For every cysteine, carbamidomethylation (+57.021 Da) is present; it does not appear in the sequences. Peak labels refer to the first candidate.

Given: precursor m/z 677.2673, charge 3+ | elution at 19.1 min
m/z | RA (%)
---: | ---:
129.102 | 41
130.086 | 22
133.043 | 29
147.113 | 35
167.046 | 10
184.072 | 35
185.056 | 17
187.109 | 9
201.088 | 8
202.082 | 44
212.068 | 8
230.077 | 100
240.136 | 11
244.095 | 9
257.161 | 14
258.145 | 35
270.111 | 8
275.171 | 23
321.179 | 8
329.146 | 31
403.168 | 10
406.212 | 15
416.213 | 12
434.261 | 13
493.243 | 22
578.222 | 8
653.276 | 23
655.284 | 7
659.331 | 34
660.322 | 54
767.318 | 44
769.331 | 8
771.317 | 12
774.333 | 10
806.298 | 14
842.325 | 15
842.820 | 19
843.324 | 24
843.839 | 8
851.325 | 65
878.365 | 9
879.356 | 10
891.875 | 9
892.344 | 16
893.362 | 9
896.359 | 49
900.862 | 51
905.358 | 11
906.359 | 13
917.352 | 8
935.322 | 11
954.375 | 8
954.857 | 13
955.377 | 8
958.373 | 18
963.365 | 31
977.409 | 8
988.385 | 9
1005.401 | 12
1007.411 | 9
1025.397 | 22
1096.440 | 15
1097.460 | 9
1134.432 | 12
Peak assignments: b2 = 230.08, y13++ = 851.33, y14++ = 900.86, y7 = 896.36, y6 = 767.32, a2 = 202.08, y1-H2O = 129.10, y2-NH3 = 258.15, y1 = 147.11, b3 = 329.15, immonium C(cam) = 133.04, y13-NH3++ isotope = 843.32, y5 = 653.28, y2 = 275.17, y1-NH3 = 130.09, y8 = 1025.40, y4 = 493.24, y13-NH3++ = 842.82, y15++ = 958.37, y14-NH3++ = 892.34, y3 = 406.21, y13-H2O++ = 842.33, y9 = 1096.44, y2-H2O = 257.16, y12++ = 771.32, b9 = 1134.43, int. EN = 244.10, int. AE = 201.09, b2-H2O = 212.07
Assignment: NDVCRECAEENCSMQK 99%
Error: +2.1 ppm
Matched intensity: 64%
Protein: Complement C3 (LOC127354389, A0A8C4HN87)
Residues: 1479-1494
Protein's organism: Dicentrarchus labrax
Neutral mass: 2028.780 Da
Residues the ladder does not order: R5-C7

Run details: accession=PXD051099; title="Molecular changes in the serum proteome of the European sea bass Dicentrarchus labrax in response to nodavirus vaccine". The sample derives from Dicentrarchus labrax. Digestion: trypsin. What were the spectra measured on? Orbitrap Exploris 480.